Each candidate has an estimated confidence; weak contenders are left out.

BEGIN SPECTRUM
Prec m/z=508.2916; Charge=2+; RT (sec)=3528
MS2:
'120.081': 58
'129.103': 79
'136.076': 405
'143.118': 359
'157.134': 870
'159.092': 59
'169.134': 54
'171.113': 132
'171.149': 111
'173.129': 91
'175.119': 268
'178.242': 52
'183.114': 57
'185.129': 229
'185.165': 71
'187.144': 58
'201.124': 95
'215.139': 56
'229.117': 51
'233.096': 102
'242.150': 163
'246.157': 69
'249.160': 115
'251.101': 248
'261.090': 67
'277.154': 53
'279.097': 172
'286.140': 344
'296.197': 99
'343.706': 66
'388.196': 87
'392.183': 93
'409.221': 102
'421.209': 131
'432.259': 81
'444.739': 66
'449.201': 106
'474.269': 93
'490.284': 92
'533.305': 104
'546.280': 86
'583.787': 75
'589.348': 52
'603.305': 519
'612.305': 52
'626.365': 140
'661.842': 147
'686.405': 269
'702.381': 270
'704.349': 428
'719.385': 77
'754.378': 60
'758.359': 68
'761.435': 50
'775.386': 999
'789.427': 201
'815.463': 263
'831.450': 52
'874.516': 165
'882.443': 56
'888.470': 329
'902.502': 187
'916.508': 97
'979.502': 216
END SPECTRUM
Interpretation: VTLVEIDAR
Chance of being right: 85%
Lower-ranked matches: VTLVELADR 15%
More than one peptide fits the precursor and some of the fragments.
Calculated monoisotopic mass: 1014.5710 Da; Matched intensity: 18%; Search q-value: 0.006; Observed mass: 1014.569 Da
Ions assigned, assuming the first: {"y1": 175.119, "y2": 246.157, "y4": 474.269, "y5": 603.305, "y6": 702.381, "y7": 815.463, "y8": 916.508, "b2": 201.124, "b2-H2O": 183.114, "b3-H2O": 296.197, "a2": 173.129}
Likely co-fragmented peptide: ALGIDYIATGHYAR (3+), giving b2 185.129, b3 242.150, y3 409.221, y4 546.280, y6 704.349, y7 775.386, y8 888.470

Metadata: Origin (species): Moorella thermoacetica ATCC 39073. Sample details: strain: ATCC 39073. Proteins were cut into peptides with trypsin. Acquisition: HCD on Orbitrap Fusion Lumos.